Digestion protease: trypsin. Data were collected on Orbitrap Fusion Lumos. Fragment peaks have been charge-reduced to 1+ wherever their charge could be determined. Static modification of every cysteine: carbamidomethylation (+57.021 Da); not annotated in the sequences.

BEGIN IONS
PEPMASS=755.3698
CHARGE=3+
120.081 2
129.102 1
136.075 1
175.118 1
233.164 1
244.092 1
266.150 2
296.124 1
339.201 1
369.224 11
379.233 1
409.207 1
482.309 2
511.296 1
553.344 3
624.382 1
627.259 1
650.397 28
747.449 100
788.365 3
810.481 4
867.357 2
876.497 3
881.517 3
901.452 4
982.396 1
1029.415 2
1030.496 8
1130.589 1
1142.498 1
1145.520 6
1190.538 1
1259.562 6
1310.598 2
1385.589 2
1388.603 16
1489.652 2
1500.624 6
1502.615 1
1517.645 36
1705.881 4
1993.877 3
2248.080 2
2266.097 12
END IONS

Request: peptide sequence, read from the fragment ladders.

Precursor neutral mass is 2263.088 Da (m/z 755.3698, charge state 3+).

y series, C-terminal end first, starting from the mass of water plus a proton (19.018):
y1 175.118: +156.100 = R
y3 369.224: +194.106 = tentatively P + P
y4 482.309: +113.085 = L/I
y5 553.344: +71.035 = A
y6 650.397: +97.053 = P
y7 747.449: +97.052 = P
y8 876.497: +129.048 = E
Delta mass, final y ion to intact peptide (MH+): 1387.60 = an unread stretch

Beginning at a proton (1.007), read the b ions from the N-terminus:
b(n) 296.124: +295.117 = an unread stretch
b(n) 409.207: +113.083 = L/I
b(n) 788.365: +379.158 = an unread stretch
b(n) 901.452: +113.087 = L/I
b(n) 1030.496: +129.044 = E
b(n) 1145.520: +115.024 = D
b(n) 1259.562: +114.042 = N
b(n) 1388.603: +129.041 = E
b(n) 1517.645: +129.042 = E

Reading, N- to C-terminus: <gap 295.117>L<gap 379.158>LEDNEEPPAL<gap 194.106>R (unresolved stretches are given as masses). Each L may be isoleucine.

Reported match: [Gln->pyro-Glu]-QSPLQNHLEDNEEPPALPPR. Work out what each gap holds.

- [Gln->pyro-Glu]-QSP: calculated 295.117, observed 295.117
- QNH: calculated 379.160, observed 379.158
- PP: calculated 194.106, observed 194.106
Calculated mass 2263.087 Da; observed 2263.088 Da.

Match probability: 0.99
Annotation: 175.118 y1; 244.092 int(NE); 266.150 int(PPA); 296.124 b3; 339.201 int(PLQ); 369.224 y3; 379.233 int(PPAL); 409.207 b4; 482.309 y4; 553.344 y5; 650.397 y6; 747.449 y7; 788.365 b7; 876.497 y8; 901.452 b8; 1030.496 b9; 1145.520 b10; 1259.562 b11; 1388.603 b12; 1489.652 a13; 1500.624 b13-NH3; 1517.645 b13